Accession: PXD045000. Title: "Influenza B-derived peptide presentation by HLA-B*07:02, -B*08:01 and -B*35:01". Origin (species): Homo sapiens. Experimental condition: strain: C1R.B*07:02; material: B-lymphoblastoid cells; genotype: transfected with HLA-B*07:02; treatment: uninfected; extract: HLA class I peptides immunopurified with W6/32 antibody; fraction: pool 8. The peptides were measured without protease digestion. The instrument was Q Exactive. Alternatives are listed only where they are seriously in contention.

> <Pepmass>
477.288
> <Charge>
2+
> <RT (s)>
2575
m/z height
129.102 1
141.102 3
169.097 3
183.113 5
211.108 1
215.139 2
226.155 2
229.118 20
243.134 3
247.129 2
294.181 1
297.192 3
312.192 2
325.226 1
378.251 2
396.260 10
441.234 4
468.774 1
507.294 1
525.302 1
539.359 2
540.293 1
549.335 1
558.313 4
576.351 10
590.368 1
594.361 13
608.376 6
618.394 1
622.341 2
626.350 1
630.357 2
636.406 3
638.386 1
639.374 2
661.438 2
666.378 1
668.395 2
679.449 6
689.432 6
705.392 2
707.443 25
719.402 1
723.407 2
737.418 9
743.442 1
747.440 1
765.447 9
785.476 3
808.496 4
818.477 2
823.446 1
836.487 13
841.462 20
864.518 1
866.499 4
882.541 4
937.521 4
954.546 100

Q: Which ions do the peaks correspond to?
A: 141.102 -> a2, 169.097 -> b2, 229.118 -> y2-H2O, 247.129 -> y2, 294.181 -> PTL-H2O internal, 297.192 -> b3, 312.192 -> PTL internal, 378.251 -> b4-H2O, 396.260 -> b4, 441.234 -> PTLE internal, 468.774 -> parent-NH3++, 558.313 -> y5, 576.351 -> b6-H2O, 594.361 -> b6, 636.406 -> PKVPTL internal, 639.374 -> y6-H2O, 679.449 -> a7, 689.432 -> b7-H2O, 707.443 -> b7, 785.476 -> y7, 808.496 -> a8, 818.477 -> b8-H2O, 836.487 -> b8, 864.518 -> y8-H2O

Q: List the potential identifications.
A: APKVPTLEV
Certainty: 99%

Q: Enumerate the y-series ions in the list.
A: y2, y5 and y7.

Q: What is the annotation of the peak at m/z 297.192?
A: It is b3 at m/z 297.192: the first 3 residues (APK), charge 1+.

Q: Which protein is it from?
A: Metalloprotease TIKI1 (TRABD2A, Q86V40), residues 378 to 386.

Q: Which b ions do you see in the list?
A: b2, b3, b4, b6, b7 and b8.